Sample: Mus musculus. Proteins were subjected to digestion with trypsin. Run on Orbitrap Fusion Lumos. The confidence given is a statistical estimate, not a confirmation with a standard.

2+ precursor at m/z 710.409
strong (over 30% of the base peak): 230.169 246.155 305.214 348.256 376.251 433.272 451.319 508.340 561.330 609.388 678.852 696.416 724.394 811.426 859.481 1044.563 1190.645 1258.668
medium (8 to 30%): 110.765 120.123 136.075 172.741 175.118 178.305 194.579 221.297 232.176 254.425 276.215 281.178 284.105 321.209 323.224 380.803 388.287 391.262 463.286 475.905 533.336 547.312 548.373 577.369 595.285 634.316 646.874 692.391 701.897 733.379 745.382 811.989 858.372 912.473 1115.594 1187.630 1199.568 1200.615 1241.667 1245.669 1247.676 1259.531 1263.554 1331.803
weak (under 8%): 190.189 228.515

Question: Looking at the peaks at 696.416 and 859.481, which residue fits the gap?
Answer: The residue matching the gap of 163.065 is tyrosine (Y), residue mass 163.063.

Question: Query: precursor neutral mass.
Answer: A neutral mass of 1418.803 Da follows from (m/z − 1.00728) × 2.

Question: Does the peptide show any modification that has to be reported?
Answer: Yes. To be listed: a TMTpro tag on the N-terminus and a TMTpro tag on K8.

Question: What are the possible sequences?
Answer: (+304.21)-AGQYSTGK(+304.21)
Confidence: near certain

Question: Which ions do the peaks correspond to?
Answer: immonium Y = 136.075, whole tag = 305.214, a1+ = 348.256, b1+ = 376.251, b2+ = 433.272, y1+ = 451.319, y2+ = 508.340, a3+ = 533.336, b3+ = 561.330, y3+ = 609.388, y4+ = 696.416, precursor-NH3++ = 701.897, b4+ = 724.394, b5+ = 811.426, y5+ = 859.481, b6+ = 912.473, y7+ = 1044.563

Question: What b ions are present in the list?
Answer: b1, b2, b3, b4, b5 and b6.